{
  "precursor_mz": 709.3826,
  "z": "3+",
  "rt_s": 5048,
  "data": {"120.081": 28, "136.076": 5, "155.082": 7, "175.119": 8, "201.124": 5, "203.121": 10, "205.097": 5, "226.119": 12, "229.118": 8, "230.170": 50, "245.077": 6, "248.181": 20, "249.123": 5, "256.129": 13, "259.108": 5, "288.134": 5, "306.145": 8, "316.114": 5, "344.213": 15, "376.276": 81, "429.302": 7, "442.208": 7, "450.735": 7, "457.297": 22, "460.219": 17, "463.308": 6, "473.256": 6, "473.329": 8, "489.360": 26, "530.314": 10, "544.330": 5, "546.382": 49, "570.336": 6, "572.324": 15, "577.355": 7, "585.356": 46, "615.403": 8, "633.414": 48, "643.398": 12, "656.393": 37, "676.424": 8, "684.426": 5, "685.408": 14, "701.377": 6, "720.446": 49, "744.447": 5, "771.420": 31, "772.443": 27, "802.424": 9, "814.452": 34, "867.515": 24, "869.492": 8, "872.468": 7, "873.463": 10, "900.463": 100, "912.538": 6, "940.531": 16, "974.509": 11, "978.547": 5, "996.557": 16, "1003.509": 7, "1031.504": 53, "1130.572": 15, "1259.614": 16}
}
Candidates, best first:
1) (tmt)-ENVLEPQLTATMAVQPR (0.90)
Chemical formula: C89[13C]4H157N24[15N]O29S
Monoisotopic mass: 2125.1404 Da
Precursor error: -6.8 ppm
Intensity explained: 15%
Bonds covered: 10 of 16
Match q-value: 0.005
Measured neutral mass: 2125.126 Da
Peak annotations: 175.119 is y1, 230.170 is intact tag, 473.256 is b2, 544.330 is a3, 570.336 is y5, 572.324 is b3, 685.408 is b4, 701.377 is y6, 802.424 is y7, 814.452 is b5, 873.463 is y8, 974.509 is y9

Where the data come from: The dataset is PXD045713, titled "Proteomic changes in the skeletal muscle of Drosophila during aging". Taxonomy: Drosophila melanogaster. Thoraces (50 per sample) homogenised in 8 M urea, LysC/trypsin digestion, TMT 10-plex labelling, pooled, basic pH reverse-phase fractionation, acidic pH C18 nanoLC-MS/MS on Orbitrap Fusion, data-dependent HCD. Sample conditions: run type: fraction series; strain: w1118; material: thorax (skeletal muscle), male; mixed conditions: age 1 week and 8 weeks; fraction: 15. Enzyme: trypsin. Measured on Orbitrap Fusion (HCD).